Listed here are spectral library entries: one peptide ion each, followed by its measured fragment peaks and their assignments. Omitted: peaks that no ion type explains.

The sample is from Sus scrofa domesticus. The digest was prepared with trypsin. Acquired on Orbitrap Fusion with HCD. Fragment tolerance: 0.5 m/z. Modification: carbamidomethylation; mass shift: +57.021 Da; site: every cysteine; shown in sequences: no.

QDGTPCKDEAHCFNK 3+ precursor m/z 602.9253
mz:129.0 ab:100 [y1-H2O]
mz:147.0 ab:20 [y1]
mz:227.1 ab:27 [b2-NH3]
mz:244.1 ab:25 [b2]
mz:261.2 ab:16 [y2]
mz:384.1 ab:16 [b4-H2O]
mz:385.1 ab:29 [b4-NH3 or b7-H2O++]
mz:453.3 ab:15 [y7++]
mz:568.2 ab:40 [y4]
mz:575.0 ab:17 [y9++]
mz:596.9 ab:52 [parent-H2O+++]
mz:654.8 ab:17 [y10++]
mz:691.4 ab:20 [b12-H2O++]
mz:703.4 ab:75 [y11++]
mz:822.0 ab:25 [b14-H2O++]
mz:905.5 ab:16 [y7]
mz:1020.3 ab:20 [y8]
Posterior probability: 99%